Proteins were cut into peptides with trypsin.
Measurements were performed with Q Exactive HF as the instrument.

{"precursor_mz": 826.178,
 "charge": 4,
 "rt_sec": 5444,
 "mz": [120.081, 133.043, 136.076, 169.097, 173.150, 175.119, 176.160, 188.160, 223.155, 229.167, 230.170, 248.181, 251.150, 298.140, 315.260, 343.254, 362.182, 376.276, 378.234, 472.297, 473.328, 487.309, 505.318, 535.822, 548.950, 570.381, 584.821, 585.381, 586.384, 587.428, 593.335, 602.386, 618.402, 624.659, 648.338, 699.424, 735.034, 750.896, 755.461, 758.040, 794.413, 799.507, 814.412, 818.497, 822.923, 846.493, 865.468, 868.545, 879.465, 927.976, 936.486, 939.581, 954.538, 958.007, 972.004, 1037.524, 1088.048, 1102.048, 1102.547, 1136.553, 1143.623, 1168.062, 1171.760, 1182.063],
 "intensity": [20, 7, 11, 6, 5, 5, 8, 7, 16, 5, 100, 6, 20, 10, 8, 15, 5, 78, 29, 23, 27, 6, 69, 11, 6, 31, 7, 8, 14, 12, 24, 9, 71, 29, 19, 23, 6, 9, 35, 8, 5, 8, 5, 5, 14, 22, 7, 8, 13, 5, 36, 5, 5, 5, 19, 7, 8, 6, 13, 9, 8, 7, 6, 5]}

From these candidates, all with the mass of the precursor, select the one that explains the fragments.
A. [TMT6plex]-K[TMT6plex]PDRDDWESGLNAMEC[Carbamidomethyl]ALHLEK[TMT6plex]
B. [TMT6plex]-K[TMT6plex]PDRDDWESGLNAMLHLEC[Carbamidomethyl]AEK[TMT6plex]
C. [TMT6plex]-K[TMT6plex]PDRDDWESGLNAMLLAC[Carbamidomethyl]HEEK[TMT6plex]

[TMT6plex]-K[TMT6plex]PDRDDWESGLNAMEC[Carbamidomethyl]ALHLEK[TMT6plex] (A). The matched b and y ions number 24 for A, 16 for B and 16 for C.

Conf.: 99%
Fragment matches: 133.043 (Imm-C(cam)) | 223.155 (int(LH-CO)) | 230.170 (tag ion) | 251.150 (int(LH)) | 376.276 (y1) | 378.234 (y4++) | 487.309 (y2-H2O) | 505.318 (y2) | 535.822 (b5++) | 548.950 (b10+++) | 584.821 (b6-NH3++) | 587.428 (b1) | 593.335 (b6++) | 618.402 (y3) | 624.659 (b12+++) | 648.338 (b13+++) | 735.034 (b15+++) | 750.896 (b8++) | 755.461 (y4) | 794.413 (b9++) | 799.507 (b3) | 814.412 (b10-NH3++) | 822.923 (b10++) | 868.545 (y5) | 879.465 (b11++) | 927.976 (b12-NH3++) | 936.486 (b12++) | 939.581 (y6) | 972.004 (b13++) | 1037.524 (b14++) | 1102.048 (b15++) | 1102.547 (b15++ 13C) | 1182.063 (b16++)
Another precursor seems to contribute: [TMT6plex]-IEINFPAEYPFK[TMT6plex]PPK[TMT6plex]/3 at m/z 826.49, with 472.297 (b2) | 473.328 (y2) | 570.381 (y3) | 585.381 (b3) | 699.424 (b4) | 846.493 (b5) | 1143.623 (b8) | 1171.760 (y6)